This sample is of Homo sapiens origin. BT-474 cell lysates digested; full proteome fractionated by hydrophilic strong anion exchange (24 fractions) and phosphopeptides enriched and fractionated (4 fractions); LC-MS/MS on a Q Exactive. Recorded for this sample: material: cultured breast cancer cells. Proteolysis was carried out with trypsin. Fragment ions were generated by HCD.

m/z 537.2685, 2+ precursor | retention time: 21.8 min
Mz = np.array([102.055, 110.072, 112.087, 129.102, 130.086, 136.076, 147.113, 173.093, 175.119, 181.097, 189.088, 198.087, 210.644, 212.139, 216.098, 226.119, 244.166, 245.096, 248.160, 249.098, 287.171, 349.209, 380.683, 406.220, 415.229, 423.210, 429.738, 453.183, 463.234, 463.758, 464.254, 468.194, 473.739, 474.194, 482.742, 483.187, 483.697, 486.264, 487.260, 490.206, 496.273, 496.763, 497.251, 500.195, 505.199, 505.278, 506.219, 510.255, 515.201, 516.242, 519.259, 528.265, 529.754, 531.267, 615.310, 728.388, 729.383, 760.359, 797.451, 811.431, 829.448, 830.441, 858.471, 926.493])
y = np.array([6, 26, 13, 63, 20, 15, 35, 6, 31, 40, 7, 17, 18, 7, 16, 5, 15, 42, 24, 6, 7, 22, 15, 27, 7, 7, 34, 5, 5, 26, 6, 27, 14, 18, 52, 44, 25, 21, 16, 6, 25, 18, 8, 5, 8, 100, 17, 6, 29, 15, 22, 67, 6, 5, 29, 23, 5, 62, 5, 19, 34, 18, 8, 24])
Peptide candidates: {"M(ox)PTLEHTTK": 0.99}
Mods: oxidation on M1
Chemical formula: C45H76N12O16S
Precursor error: +0.1 ppm
Matched intensity: 39%
Taxon: Homo sapiens
Identified fragments:
102.06 immonium E
110.07 immonium H
129.10 y1-18
130.09 y1-17
147.11 y1
181.10 b2-64
245.10 b2
248.16 y2
349.21 y3
406.22 y7-18^2
415.23 y7^2
486.26 y4
528.27 parent-18^2
615.31 y5
728.39 y6
811.43 y7-18
829.45 y7
926.49 y8